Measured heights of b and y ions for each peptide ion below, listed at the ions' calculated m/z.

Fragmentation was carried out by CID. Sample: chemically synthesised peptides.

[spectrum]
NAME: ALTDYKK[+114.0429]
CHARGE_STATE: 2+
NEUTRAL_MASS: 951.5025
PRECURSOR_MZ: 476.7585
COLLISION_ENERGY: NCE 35
|mz|rel. int. [%]|annotation|
|:-:|:-:|:-:|
|185.128|23|b2|
|261.156|6|y1|
|286.176|10|b3|
|384.698|37|y5(2+)|
|389.251|5|y2|
|401.203|8|b4|
|441.240|7|y6(2+)|
|552.314|22|y3|
|564.266|4|b5|
|667.341|23|y4|
|692.361|3|b6|
|768.389|100|y5|

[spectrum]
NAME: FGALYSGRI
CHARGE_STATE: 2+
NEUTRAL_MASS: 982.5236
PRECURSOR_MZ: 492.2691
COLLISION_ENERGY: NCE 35
|mz|rel. int. [%]|annotation|
|:-:|:-:|:-:|
|205.097|14|b2|
|276.134|32|b3|
|345.224|14|y3|
|389.218|22|b4|
|390.224|8|y7(2+)|
|426.722|13|b8(2+)|
|432.257|42|y4|
|552.282|18|b5|
|595.320|100|y5|
|639.314|4|b6|
|708.404|27|y6|
|779.441|10|y7|
|836.462|5|y8|
|852.436|3|b8|

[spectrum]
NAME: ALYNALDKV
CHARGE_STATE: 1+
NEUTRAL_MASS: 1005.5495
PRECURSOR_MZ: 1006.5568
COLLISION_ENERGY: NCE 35
|mz|rel. int. [%]|annotation|
|:-:|:-:|:-:|
|348.192|2|b3|
|361.208|7|y3|
|462.235|19|b4|
|474.292|15|y4|
|533.272|64|b5|
|545.329|26|y5|
|646.356|49|b6|
|659.372|40|y6|
|761.383|100|b7|
|822.436|43|y7|
|889.478|46|b8|
|935.520|3|y8|

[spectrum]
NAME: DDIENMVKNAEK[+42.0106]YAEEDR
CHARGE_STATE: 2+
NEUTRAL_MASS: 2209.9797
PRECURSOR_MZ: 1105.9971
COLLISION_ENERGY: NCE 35
|mz|rel. int. [%]|annotation|
|:-:|:-:|:-:|
|344.145|1|b3|
|419.188|7|y3|
|473.188|2|b4|
|530.242|1|b9(2+)|
|548.231|7|y4|
|587.231|8|b5|
|619.268|17|y5|
|630.282|1|b11(2+)|
|697.831|2|y11(2+)|
|715.335|2|b12(2+)|
|718.271|21|b6|
|747.365|5|y12(2+)|
|782.332|31|y6|
|812.885|6|y13(2+)|
|817.340|10|b7|
|832.385|2|b14(2+)|
|869.907|28|y14(2+)|
|896.907|1|b15(2+)|
|934.428|11|y15(2+)|
|945.435|2|b8|
|952.437|34|y7|
|961.428|2|b16(2+)|
|990.970|100|y16(2+)|
|1018.941|2|b17(2+)|
|1048.484|42|y17(2+)|
|1059.478|8|b9|
|1081.480|24|y8|
|1130.515|3|b10|
|1152.517|33|y9|
|1259.557|8|b11|
|1266.560|76|y10|
|1394.655|59|y11|
|1429.663|3|b12|
|1493.723|24|y12|
|1592.726|3|b13|
|1624.764|4|y13|
|1663.763|2|b14|
|1738.807|3|y14|
|1792.806|3|b15|
|1921.848|4|b16|

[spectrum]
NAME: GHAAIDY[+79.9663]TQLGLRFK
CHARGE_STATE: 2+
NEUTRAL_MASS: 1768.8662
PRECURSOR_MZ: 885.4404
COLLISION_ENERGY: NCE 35
|mz|rel. int. [%]|annotation|
|:-:|:-:|:-:|
|266.125|20|b3|
|294.181|5|y2|
|337.162|35|b4|
|404.655|2|b7(2+)|
|450.246|74|b5|
|455.179|2|b8(2+)|
|481.793|2|y8(2+)|
|563.366|16|y4|
|565.273|42|b6|
|575.750|3|b10(2+)|
|603.308|14|y9(2+)|
|604.261|1|b11(2+)|
|620.388|100|y5|
|660.803|5|b12(2+)|
|717.363|8|y11(2+)|
|733.472|38|y6|
|738.853|25|b13(2+)|
|752.882|15|y12(2+)|
|788.400|100|y13(2+)|
|808.303|32|b7|
|812.388|41|b14(2+)|
|856.930|15|y14(2+)|
|861.531|26|y7|
|909.350|11|b8|
|962.578|33|y8|
|1037.409|28|b9|
|1150.493|74|b10|
|1205.608|58|y9|
|1207.514|9|b11|
|1320.598|94|b12|
|1433.719|37|y11|
|1476.699|7|b13|
|1504.756|34|y12|
|1575.793|18|y13|
|1623.768|2|b14|

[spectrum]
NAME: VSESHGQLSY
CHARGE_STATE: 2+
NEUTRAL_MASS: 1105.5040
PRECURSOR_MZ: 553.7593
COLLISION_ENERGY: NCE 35
|mz|rel. int. [%]|annotation|
|:-:|:-:|:-:|
|182.081|27|y1|
|187.108|3|b2|
|269.113|55|y2|
|382.197|16|y3|
|396.188|2|y7(2+)|
|419.706|5|b8(2+)|
|460.709|4|y8(2+)|
|463.222|40|b9(2+)|
|504.225|4|y9(2+)|
|540.241|4|b5|
|567.277|1|y5|
|597.263|2|b6|
|704.336|2|y6|
|725.321|39|b7|
|791.368|7|y7|
|838.405|100|b8|
|920.411|11|y8|
|925.437|58|b9|
|1007.443|4|y9|

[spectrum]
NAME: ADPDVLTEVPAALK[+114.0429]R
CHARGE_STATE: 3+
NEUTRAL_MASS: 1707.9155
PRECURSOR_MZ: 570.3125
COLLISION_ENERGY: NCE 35
|mz|rel. int. [%]|annotation|
|:-:|:-:|:-:|
|187.071|9|b2|
|385.238|35|y6(2+)|
|434.772|4|y7(2+)|
|498.219|9|b5|
|549.817|13|y9(2+)|
|606.359|17|y10(2+)|
|611.304|4|b6|
|655.893|4|y11(2+)|
|713.407|4|y12(2+)|
|761.933|100|y13(2+)|
|769.468|13|y6|

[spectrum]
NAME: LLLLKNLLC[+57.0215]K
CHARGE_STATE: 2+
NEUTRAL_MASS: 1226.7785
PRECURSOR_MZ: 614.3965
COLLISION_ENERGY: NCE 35
|mz|rel. int. [%]|annotation|
|:-:|:-:|:-:|
|227.175|22|b2|
|307.143|28|y2|
|324.181|3|y5(2+)|
|340.259|27|b3|
|420.228|18|y3|
|444.770|9|y7(2+)|
|453.344|16|b4|
|461.328|7|b8(2+)|
|501.312|100|y8(2+)|
|533.312|32|y4|
|541.344|10|b9(2+)|
|557.854|96|y9(2+)|
|581.438|23|b5|
|647.354|9|y5|
|695.481|18|b6|
|775.449|40|y6|
|808.565|18|b7|
|888.534|22|y7|
|921.650|31|b8|
|1001.618|25|y8|
|1081.680|31|b9|

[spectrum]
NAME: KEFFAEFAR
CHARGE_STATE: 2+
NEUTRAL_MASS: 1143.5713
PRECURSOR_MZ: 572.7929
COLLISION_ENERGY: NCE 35
|mz|rel. int. [%]|annotation|
|:-:|:-:|:-:|
|175.119|4|y1|
|246.156|2|y2|
|258.145|6|b2|
|261.637|2|y4(2+)|
|370.690|3|y6(2+)|
|376.684|2|b6(2+)|
|393.224|16|y3|
|405.213|9|b3|
|444.224|2|y7(2+)|
|450.219|1|b7(2+)|
|485.737|2|b8(2+)|
|508.745|1|y8(2+)|
|522.267|15|y4|
|552.282|9|b4|
|593.304|33|y5|
|623.319|4|b5|
|740.373|41|y6|
|752.361|7|b6|
|887.441|100|y7|
|899.430|2|b7|
|970.467|5|b8|
|1016.484|86|y8|

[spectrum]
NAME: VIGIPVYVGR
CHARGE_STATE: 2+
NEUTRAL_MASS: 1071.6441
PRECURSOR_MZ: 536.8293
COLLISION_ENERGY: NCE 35
|mz|rel. int. [%]|annotation|
|:-:|:-:|:-:|
|175.119|2|y1|
|213.160|9|b2|
|232.140|1|y2|
|270.181|13|b3|
|345.700|2|y6(2+)|
|383.265|39|b4|
|402.242|2|y7(2+)|
|480.318|5|b5|
|487.295|2|y9(2+)|
|494.272|3|y4|
|579.386|1|b6|
|593.341|1|y5|
|690.393|100|y6|
|860.499|18|y8|

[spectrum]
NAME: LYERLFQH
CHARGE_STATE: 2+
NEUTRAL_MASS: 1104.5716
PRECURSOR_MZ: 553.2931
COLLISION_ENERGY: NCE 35
|mz|rel. int. [%]|annotation|
|:-:|:-:|:-:|
|156.077|6|y1|
|284.135|3|y2|
|411.729|1|b6(2+)|
|431.204|8|y3|
|475.758|1|b7(2+)|
|544.288|35|y4|
|562.298|13|b4|
|675.382|30|b5|
|822.451|35|b6|
|950.509|100|b7|

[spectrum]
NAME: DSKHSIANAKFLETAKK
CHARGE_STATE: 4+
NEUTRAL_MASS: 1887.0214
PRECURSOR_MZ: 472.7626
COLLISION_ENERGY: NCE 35
|mz|rel. int. [%]|annotation|
|:-:|:-:|:-:|
|147.113|5|y1|
|173.626|5|y3(2+)|
|203.066|3|b2|
|224.150|3|y4(2+)|
|234.614|3|b4(2+)|
|275.208|2|y2|
|278.130|5|b5(2+)|
|279.501|3|y7(3+)|
|322.199|2|y8(3+)|
|334.672|14|b6(2+)|
|345.213|5|y6(2+)|
|346.245|5|y3|
|370.190|8|b7(2+)|
|383.892|3|y10(3+)|
|400.544|6|b11(3+)|
|407.571|5|y11(3+)|
|418.747|12|y7(2+)|
|427.212|5|b8(2+)|
|438.238|12|b12(3+)|
|445.266|12|y12(3+)|
|447.293|16|y4|
|462.730|17|b9(2+)|
|481.253|5|b13(3+)|
|482.795|5|y8(2+)|
|514.935|6|b14(3+)|
|518.313|11|y9(2+)|
|519.963|25|y14(3+)|
|526.778|11|b10(2+)|
|538.614|8|b15(3+)|
|555.252|11|b5|
|562.661|9|y15(3+)|
|575.335|36|y10(2+)|
|576.335|20|y5|
|581.313|23|b16(3+)|
|591.672|11|y16(3+)|
|600.312|6|b11(2+)|
|610.854|100|y11(2+)|
|656.854|6|b12(2+)|
|667.396|3|y12(2+)|
|668.336|8|b6|
|689.419|8|y6|
|710.912|6|y13(2+)|
|721.375|8|b13(2+)|
|739.373|2|b7|
|771.899|3|b14(2+)|
|779.441|3|y14(2+)|
|807.418|33|b15(2+)|
|836.488|6|y7|